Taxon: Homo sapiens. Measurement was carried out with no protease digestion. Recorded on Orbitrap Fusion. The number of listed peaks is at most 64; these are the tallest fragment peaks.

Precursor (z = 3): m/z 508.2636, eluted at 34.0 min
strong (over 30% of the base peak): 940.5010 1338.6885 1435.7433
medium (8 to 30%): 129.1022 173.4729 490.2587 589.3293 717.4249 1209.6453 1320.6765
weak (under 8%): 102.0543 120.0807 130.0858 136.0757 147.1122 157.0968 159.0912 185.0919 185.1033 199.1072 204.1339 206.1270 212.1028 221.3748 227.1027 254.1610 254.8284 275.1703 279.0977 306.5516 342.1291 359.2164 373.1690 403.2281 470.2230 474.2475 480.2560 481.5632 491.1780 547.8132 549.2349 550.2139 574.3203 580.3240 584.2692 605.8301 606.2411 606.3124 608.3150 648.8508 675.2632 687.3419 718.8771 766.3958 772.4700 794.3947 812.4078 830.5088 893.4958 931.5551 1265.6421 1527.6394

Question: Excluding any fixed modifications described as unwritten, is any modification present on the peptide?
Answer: No reportable modification.

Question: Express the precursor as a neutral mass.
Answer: 1521.769 Da, from (m/z − 1.00728) × 3.

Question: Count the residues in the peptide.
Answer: Peptide length = 14 residues.

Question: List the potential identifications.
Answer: SPEDYTLKVSQAGK
Chance of being right: 0.99

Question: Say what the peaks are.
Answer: 102.0543 [Imm-E]; 129.1022 [y1-18]; 130.0858 [y1-17]; 136.0757 [Imm-Y]; 147.1122 [y1]; 157.0968 [a2]; 185.0919 [b2]; 199.1072 [PE-28 internal]; 204.1339 [y2]; 227.1027 [PE internal]; 275.1703 [y3]; 279.0977 [DY internal]; 342.1291 [PED internal]; 359.2164 [y7^2]; 403.2281 [y4]; 490.2587 [y5]; 547.8132 [y10^2]; 589.3293 [y6]; 606.2411 [PEDYT internal]; 675.2632 [b6-18]; 717.4249 [y7]; 830.5088 [y8]; 931.5551 [y9]; 1209.6453 [y11]; 1320.6765 [y12-18]; 1338.6885 [y12]; 1435.7433 [y13]

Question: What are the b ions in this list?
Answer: b2.